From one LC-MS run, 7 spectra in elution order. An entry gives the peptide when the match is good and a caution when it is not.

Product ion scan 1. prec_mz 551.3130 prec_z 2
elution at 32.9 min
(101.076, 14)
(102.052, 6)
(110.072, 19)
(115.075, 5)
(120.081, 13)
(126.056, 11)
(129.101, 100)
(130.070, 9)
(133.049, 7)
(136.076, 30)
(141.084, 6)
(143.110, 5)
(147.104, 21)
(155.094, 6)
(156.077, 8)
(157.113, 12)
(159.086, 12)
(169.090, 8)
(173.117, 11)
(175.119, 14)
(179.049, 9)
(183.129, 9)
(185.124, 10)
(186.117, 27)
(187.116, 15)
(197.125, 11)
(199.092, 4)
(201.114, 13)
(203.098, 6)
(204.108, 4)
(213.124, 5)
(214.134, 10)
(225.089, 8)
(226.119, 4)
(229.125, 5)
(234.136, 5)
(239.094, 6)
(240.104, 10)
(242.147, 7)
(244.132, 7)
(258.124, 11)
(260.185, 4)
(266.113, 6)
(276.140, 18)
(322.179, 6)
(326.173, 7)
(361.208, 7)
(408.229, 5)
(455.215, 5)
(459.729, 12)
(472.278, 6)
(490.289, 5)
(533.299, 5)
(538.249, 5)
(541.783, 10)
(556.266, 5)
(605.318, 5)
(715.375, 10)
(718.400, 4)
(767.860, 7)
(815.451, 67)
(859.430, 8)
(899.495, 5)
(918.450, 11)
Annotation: y1-H2O+ (129.101), y7++ (408.229), y8++ (472.278), y4+ (490.289), y5+ (605.318), y6+ (718.400), y7+ (815.451)
Candidate sequences:
1) TGKPLDETLK (85%)
2) none of these (15%)
Organism: Homo sapiens; Cleavage: one end was not made by the enzyme

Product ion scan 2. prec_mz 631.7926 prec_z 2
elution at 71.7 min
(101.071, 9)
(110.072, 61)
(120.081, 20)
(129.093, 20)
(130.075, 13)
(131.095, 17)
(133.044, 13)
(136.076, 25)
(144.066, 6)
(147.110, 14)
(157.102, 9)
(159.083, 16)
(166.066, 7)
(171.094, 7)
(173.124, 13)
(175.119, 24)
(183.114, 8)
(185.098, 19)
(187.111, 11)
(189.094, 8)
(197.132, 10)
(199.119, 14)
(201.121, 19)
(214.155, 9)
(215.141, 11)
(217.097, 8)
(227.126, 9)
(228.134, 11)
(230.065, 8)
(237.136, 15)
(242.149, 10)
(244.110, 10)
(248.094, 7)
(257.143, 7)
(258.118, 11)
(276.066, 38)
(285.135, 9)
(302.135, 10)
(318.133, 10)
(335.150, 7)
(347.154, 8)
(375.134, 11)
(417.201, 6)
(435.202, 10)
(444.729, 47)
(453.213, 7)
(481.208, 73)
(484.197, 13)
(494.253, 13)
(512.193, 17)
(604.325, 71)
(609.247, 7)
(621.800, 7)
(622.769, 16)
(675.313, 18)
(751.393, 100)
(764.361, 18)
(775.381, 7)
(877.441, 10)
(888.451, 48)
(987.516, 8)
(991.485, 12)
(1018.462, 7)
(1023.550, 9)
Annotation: imm H (110.072), imm F (120.081), a1+ (133.044), y1+ (175.119), internal-VH (237.136), b2+ (276.066), internal-HF (285.135), y2+ (335.150), b3+ (375.134), y7++ (444.729), a4+ (484.197), b4+ (512.193), y5+ (604.325), y6+ (751.393), y7+ (888.451), y8+ (987.516)
Candidate sequences:
1) C[Carbamidomethyl]DVHFGLVC[Carbamidomethyl]R (99%)
Organism: Homo sapiens; Cleavage: one end was not made by the enzyme

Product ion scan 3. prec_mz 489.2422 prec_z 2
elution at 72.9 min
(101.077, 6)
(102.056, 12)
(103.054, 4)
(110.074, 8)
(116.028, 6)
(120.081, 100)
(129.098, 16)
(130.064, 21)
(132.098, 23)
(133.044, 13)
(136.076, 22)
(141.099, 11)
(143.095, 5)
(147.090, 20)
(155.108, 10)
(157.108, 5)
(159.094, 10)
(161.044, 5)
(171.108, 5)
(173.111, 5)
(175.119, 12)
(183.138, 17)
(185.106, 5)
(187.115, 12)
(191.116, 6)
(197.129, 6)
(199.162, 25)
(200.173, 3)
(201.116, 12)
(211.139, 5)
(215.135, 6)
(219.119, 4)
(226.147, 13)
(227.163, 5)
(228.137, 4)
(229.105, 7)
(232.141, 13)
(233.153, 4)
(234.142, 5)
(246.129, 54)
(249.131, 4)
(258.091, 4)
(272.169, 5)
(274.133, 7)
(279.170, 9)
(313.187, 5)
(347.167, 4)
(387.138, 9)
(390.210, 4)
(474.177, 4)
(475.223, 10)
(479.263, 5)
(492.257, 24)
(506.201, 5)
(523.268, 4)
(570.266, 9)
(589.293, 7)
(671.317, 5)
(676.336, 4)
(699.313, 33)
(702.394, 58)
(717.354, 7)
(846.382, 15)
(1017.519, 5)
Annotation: imm E (102.056), imm F (120.081), imm C(cam) (133.044), y2+ (279.170), b3+ (313.187), b5+ (570.266), a6+ (671.317), b6+ (699.313), b7+ (846.382)
Candidate sequences:
1) KPSPC[Carbamidomethyl]EFI (45%)
2) none of these (55%)

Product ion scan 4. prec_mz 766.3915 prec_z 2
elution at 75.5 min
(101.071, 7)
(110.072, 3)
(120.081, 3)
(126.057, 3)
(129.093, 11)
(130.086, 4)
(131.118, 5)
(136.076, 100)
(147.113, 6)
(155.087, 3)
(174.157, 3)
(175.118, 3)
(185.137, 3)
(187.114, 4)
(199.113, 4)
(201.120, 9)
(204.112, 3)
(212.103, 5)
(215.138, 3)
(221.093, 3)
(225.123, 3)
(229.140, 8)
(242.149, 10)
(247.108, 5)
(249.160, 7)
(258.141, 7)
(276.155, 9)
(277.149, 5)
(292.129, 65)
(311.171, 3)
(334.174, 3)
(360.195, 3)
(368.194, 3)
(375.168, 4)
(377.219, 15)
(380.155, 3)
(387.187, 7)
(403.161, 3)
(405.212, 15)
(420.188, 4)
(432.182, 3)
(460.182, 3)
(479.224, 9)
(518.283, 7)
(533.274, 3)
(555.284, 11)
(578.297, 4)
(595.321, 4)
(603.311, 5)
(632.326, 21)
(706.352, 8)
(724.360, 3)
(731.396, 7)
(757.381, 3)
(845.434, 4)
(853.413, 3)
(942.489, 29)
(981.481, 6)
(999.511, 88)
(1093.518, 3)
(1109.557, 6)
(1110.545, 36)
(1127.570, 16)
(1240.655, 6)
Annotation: a2+ (101.071), y1-NH3+ (130.086), imm Y (136.076), y1+ (147.113), internal-PN (212.103), internal-GY (221.093), internal-LQ (242.149), y2-H2O+ (258.141), y2+ (276.155), b3+ (292.129), internal-PNV (311.171), internal-GYL (334.174), internal-GPNV (368.194), a4+ (377.219), y3-H2O+ (387.187), b4+ (405.212), y4+ (518.283), b5+ (533.274), y10-H2O++ (555.284), y5+ (632.326), y6+ (731.396), precursor-H2O++ (757.381), y7+ (845.434), y8+ (942.489), y9+ (999.511), b11-H2O+ (1109.557), b11-NH3+ (1110.545), b11+ (1127.570), y11+ (1240.655)
Candidate sequences:
1) AGYLQGPNVNLEEK (99%)
Organism: Homo sapiens; Cleavage: one end was not made by the enzyme

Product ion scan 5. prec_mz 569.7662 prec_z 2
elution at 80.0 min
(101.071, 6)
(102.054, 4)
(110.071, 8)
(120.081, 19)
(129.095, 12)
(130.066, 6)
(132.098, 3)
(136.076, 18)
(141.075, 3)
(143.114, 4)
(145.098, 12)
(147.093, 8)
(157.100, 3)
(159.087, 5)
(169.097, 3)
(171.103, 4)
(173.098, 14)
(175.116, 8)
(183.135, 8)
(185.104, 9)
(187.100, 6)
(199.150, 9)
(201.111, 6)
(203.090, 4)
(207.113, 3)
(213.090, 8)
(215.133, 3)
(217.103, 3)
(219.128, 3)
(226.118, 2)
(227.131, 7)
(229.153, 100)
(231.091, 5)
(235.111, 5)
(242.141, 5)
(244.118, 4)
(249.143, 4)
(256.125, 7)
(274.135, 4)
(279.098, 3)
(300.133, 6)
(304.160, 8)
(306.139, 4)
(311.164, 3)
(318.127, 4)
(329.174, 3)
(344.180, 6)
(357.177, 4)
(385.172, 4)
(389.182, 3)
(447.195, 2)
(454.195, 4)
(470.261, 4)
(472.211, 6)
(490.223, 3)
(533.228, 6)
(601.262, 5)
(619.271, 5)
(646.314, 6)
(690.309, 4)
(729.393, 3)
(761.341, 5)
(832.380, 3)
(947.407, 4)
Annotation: imm E (102.054), imm F (120.081), a2+ (145.098), y2+ (229.153), b3-H2O+ (256.125), b3+ (274.135), y3+ (344.180), b4-H2O+ (385.172), b5-H2O+ (472.211), b5+ (490.223), b6-H2O+ (619.271), b7-H2O+ (690.309)
Candidate sequences:
1) TATESFASDPI (70%)
2) none of these (30%)

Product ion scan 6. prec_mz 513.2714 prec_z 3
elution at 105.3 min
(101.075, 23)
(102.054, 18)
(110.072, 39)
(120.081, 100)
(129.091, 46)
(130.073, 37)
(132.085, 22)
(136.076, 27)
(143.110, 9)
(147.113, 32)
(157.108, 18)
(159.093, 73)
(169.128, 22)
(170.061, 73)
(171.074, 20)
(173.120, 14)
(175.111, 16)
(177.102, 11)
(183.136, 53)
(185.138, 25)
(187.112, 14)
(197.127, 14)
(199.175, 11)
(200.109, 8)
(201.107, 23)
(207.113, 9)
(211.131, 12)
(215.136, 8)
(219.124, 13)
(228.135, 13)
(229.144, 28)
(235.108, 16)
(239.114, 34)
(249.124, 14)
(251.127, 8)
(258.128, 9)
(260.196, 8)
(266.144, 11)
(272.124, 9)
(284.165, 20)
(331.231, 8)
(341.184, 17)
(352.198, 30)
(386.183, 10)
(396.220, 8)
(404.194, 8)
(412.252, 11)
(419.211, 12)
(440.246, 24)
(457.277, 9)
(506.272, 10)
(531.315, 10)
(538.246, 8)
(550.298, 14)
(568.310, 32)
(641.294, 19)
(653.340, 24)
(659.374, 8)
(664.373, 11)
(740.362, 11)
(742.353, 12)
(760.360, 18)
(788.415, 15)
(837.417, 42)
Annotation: imm E (102.054), imm H (110.072), imm F (120.081), y2-H2O+ (249.124), b3+ (284.165), b4+ (341.184), y3-H2O+ (386.183), y3+ (404.194), b5+ (440.246), b6-H2O+ (550.298), b6+ (568.310), y6-H2O+ (742.353), y6+ (760.360)
Candidate sequences:
1) SPVGVQPILNEHTF (75%)
2) none of these (25%)

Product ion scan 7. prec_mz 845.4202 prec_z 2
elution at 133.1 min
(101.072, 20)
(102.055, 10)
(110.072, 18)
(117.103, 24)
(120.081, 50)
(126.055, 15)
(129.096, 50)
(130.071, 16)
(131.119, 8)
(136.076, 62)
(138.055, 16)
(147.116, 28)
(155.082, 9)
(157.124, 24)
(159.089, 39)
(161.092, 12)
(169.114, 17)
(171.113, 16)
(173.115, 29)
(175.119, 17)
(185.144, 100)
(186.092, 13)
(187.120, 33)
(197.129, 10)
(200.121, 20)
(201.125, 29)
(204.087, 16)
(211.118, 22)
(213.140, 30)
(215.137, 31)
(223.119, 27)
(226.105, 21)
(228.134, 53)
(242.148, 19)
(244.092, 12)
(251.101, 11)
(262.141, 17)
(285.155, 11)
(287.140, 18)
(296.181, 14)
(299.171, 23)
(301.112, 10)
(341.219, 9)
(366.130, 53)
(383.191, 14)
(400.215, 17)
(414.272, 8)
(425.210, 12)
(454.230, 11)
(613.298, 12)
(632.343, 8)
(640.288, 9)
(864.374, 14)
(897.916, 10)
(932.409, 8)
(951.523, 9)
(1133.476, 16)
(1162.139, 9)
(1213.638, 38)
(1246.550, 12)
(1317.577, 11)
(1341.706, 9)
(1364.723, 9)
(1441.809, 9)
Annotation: imm Q (101.072), imm Y (136.076), y2+ (161.092), b2+ (251.101), b3+ (366.130), b8+ (864.374), b11+ (1133.476), b12+ (1246.550)
Candidate sequences:
1) SYDIAQDAPDGLAVLAA (75%)
2) none of these (25%)

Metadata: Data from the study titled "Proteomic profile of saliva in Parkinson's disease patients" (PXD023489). Species: Homo sapiens. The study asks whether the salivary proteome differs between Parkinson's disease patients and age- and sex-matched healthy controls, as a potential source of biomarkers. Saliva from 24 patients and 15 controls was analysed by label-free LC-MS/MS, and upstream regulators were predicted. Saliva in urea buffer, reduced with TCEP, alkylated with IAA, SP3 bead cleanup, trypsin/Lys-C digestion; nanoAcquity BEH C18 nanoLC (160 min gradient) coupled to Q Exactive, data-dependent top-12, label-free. The sample: material: saliva. The proteins had been digested by trypsin. Mass spectrometer: Q Exactive.